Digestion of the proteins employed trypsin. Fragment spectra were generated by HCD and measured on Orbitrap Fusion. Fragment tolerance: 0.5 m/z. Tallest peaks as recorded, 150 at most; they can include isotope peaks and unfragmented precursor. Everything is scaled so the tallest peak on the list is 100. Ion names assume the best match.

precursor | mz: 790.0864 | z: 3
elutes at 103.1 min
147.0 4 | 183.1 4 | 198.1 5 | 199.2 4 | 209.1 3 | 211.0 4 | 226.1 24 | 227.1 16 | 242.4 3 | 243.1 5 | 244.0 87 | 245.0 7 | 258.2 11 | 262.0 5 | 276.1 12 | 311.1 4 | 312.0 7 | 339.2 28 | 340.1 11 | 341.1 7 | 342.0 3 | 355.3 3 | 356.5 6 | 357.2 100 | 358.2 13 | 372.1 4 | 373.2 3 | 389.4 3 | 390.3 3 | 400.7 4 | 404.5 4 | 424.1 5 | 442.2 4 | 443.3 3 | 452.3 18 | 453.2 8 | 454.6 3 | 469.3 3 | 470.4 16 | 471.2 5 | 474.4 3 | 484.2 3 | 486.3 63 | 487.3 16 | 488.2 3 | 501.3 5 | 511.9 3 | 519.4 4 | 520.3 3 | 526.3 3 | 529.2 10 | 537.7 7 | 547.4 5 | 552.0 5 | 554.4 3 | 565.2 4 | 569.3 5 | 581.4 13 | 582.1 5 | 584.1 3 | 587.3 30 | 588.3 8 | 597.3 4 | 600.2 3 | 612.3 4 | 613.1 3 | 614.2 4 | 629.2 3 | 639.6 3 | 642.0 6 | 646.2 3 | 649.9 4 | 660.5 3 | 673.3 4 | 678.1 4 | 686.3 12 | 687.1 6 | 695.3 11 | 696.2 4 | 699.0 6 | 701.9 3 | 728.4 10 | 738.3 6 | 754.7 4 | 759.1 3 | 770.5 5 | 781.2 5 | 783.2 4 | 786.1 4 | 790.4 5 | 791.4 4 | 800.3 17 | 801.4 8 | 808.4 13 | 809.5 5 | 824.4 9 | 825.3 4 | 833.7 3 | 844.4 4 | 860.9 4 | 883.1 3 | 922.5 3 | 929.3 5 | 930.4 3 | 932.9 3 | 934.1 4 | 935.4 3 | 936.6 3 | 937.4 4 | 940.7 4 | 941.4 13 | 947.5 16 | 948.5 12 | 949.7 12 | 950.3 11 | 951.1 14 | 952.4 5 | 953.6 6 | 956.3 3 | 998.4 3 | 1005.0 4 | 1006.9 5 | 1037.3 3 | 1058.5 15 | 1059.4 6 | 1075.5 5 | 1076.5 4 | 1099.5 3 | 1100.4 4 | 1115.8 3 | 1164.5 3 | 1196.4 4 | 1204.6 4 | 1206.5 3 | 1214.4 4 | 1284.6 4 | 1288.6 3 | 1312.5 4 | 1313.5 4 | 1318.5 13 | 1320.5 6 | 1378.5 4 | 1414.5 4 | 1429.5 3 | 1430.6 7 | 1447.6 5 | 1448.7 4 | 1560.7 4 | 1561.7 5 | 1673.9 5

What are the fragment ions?
147.0 (y1 +K) | 276.1 (y2 +E) | 486.3 (y4 +PL) | 587.3 (y5 +T) | 686.3 (y6 +V) | 800.3 (y7 +N) | 947.5 (y8 +F) | 1075.5 (y9 +Q) | 1204.6 (y10 +E) | 1318.5 (y11 +N) | 1447.6 (y12 +E) | 1560.7 (y13 +L) | 1673.9 (y14 +I) | 950.3 (y16 2+ +PQ) | 244.0 (b2 +DQ) | 357.2 (b3 +L) | 470.4 (b4 +L) | 695.3 (b6 +PQ) | 808.4 (b7 +I) | 1164.5 (b10 +LEN) | 258.2 (y2-H2O) | 1058.5 (y9-NH3) | 226.1 (b2-H2O) | 339.2 (b3-H2O) | 452.3 (b4-H2O or b8-H2O 2+) | 358.2 (b3 M+1) | 471.2 (b4 M+1) | 487.3 (y4 M+1) | 588.3 (y5 M+1) | 696.2 (b6 M+1) | 801.4 (y7 M+1) | 809.5 (b7 M+1) | 1059.4 (y9-NH3 M+1) | 1448.7 (y12 M+1)

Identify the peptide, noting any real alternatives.
DQLLPQILENEQFNVTPLEK (0.99)

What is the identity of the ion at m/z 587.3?
At m/z 587.3: y5, corresponding to the last 5 residues (TPLEK), charge 1+.

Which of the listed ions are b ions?
b2, b3, b4, b6, b7 and b10.